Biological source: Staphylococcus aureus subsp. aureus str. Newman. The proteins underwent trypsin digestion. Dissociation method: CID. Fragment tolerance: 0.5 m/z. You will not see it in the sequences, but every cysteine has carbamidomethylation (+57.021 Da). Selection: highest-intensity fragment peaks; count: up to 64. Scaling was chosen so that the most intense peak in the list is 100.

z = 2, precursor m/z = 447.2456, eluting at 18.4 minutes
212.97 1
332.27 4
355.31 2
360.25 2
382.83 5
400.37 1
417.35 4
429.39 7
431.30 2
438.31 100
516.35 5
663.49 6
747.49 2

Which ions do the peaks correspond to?
417.35	y3
516.35	y4
663.49	y5
332.27	y5++
382.83	y6++
360.25	b3-H2O
438.31	p-H2O++

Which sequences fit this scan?
ETFVNRK
Certainty: 99%

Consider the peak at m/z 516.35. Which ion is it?
That peak, m/z 516.35, is y4: the last 4 residues (VNRK), charge 1+.

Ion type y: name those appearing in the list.
y3, y4, y5 and y6.